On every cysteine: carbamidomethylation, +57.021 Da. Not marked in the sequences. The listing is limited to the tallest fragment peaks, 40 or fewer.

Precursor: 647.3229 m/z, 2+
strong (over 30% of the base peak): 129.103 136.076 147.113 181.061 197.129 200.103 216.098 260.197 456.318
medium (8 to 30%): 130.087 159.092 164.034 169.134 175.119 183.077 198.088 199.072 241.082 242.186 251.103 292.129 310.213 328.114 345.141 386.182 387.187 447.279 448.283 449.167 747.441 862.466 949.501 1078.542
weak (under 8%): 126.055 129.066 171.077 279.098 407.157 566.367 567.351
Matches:
* SQESDYQPVIK [confident, 99%]
Chemical formula: C56H88N14O21
Precursor error: +4.9 ppm
Intensity explained: 71%
Backbone bonds with an ion: 7 of 10
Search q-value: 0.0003
From protein: Intraflagellar transport protein 74 homolog (Ift74, Q8BKE9)
Residues: 567-577
Stretches of unproven order: S1-Q2, Y6-Q7, P8-V9
Peak identities: 147.11 is y1, 260.20 is y2, 456.32 is y4, 747.44 is y6, 862.47 is y7, 949.50 is y8, 1078.54 is y9, 216.10 is b2, 345.14 is b3, 129.10 is y1-H2O, 130.09 is y1-NH3, 242.19 is y2-H2O, 567.35 is y5-NH3, 198.09 is b2-H2O, 199.07 is b2-NH3, 328.11 is b3-NH3, 169.13 is internal-PV-CO, 197.13 is internal-PV, 251.10 is internal-DY-CO, 279.10 is internal-DY, 292.13 is internal-YQ, 310.21 is internal-PVI, 407.16 is internal-DYQ, 136.08 is imm Y

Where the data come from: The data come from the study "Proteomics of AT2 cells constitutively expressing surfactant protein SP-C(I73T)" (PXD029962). Source organism: Mus musculus. Digestion enzyme: trypsin. Setup: Q Exactive HF, HCD.